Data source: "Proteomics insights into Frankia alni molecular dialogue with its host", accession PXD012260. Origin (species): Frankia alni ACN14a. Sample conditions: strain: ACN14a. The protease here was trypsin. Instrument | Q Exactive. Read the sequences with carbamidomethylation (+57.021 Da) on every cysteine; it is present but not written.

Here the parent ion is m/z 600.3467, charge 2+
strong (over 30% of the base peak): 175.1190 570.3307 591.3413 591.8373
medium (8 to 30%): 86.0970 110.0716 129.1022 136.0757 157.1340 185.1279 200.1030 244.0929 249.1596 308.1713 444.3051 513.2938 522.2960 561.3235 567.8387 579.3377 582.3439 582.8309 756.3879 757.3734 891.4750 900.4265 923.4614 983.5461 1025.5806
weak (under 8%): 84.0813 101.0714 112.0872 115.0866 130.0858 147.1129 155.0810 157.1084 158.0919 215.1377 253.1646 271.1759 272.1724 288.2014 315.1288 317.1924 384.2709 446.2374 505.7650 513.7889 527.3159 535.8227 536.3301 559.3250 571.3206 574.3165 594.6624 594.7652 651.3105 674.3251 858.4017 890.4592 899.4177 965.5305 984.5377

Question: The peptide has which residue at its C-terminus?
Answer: R (arginine).

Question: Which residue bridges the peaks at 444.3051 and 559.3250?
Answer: Gap: 115.0199 | Match: aspartate (D) | Residue mass: 115.0269

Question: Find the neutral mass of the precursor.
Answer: With 1.00728 as the proton mass, (m/z − 1.00728) × 2 = 1198.679 Da.

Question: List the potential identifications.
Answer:
#1 EILREDLRR, probability 0.85

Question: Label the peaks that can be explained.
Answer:
ion	m/z
imm(L/I)	86.0970
imm(R-NH3)	112.0872
y1-H2O	157.1084
y1-NH3	158.0919
y1	175.1190
a2	215.1377
y3	444.3051
b8²⁺	513.2938
y8-NH3²⁺	527.3159
y8²⁺	535.8227
y4	559.3250
precursor-H2O²⁺	591.3413
precursor-NH3²⁺	591.8373
b6	756.3879
b8	1025.5806